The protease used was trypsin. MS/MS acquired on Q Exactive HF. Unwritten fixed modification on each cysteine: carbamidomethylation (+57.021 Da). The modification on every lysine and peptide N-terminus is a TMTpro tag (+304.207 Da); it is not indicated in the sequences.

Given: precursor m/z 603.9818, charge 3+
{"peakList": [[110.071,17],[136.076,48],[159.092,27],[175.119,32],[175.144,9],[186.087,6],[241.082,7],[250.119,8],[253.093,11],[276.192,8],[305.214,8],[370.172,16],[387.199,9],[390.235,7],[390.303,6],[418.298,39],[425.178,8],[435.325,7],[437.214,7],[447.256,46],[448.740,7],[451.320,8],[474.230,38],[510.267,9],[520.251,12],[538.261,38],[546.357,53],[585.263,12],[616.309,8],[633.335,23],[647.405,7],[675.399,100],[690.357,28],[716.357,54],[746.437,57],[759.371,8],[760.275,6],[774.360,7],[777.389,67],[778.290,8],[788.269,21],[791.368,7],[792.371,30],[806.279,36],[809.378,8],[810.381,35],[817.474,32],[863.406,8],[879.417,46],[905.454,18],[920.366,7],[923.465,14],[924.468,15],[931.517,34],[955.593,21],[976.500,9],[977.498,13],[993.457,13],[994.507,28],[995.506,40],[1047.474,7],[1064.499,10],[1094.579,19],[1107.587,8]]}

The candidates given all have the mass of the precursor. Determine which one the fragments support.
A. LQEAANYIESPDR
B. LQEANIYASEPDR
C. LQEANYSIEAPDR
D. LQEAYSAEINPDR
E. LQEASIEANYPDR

A, sequence LQEAANYIESPDR. b and y ions matched: 14 for A, 7 for B, 7 for C, 7 for D and 7 for E.

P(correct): 99%
Peak annotations:
b3	675.399
b4	746.437
y6	716.357
b2	546.357
immonium Y	136.076
y7	879.417
b1	418.298
y4	474.230
b6	931.517
y1	175.119
b5	817.474
b7	1094.579
y3-NH3	370.172
y8	993.457
y5-H2O	585.263
y9	1064.499
y3	387.199
intact tag	305.214
a3	647.405
y9-NH3	1047.474
int(AN)	186.087
a1	390.303